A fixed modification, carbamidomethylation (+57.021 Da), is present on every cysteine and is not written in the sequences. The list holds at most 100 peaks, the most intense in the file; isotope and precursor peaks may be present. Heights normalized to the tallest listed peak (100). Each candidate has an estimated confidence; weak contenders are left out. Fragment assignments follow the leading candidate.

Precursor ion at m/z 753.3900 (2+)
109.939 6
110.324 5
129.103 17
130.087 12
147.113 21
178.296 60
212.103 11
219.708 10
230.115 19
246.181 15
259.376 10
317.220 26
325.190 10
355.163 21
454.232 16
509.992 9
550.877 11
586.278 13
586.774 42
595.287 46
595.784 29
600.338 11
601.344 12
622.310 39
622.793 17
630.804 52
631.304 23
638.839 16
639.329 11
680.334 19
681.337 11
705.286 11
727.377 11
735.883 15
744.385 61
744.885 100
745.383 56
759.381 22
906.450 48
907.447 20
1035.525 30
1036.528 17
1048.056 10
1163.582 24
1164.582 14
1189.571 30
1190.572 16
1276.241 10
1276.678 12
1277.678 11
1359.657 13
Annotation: 147.113 [y1 +K] | 246.181 [y2 +V] | 317.220 [y3 +A] | 454.232 [y4 +D[Cation:Na]] | 622.310 [y6 +PA] | 759.381 [y7 +H] | 1035.525 [y9 +YI] | 1163.582 [y10 +Q] | 1276.678 [y11 +I] | 638.839 [y11 2+] | 230.115 [b2 +QT] | 1189.571 [b10] | 595.287 [b10 2+] | 630.804 [b11 2+ +A] | 1359.657 [b12 +V] | 680.334 [b12 2+] | 129.103 [y1-H2O] | 130.087 [y1-NH3] | 212.103 [b2-H2O] | 325.190 [b3-H2O] | 586.278 [b10-H2O 2+] | 586.774 [b10-NH3 2+] | 744.385 [prec-H2O 2+] | 744.885 [prec-NH3 2+] | 595.784 [b10 2+ isotope] | 631.304 [b11 2+ isotope] | 745.383 [prec-NH3 2+ isotope] | 1036.528 [y9 isotope] | 1164.582 [y10 isotope] | 1190.572 [b10 isotope] | 1277.678 [y11 isotope]
Candidate: QTIQYIHPADAVK and a sodium ion in place of a proton (+21.982 Da), position not fixed by the fragments
Estimated probability: 90%
Source protein: RNA cytidine acetyltransferase (NAT10, Q9H0A0)
Position in protein: 366-378
Species: Homo sapiens
Neutral mass: 1504.765 Da

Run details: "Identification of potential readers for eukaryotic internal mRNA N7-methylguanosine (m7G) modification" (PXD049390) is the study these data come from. The sample comes from Homo sapiens. Recorded for this sample: strain: HepG2; material: cell lysate; extract: biotinylated RNA probe streptavidin pull-down; fraction: gel band 03. Digestion protease: trypsin. Acquisition was done on Orbitrap Fusion Lumos.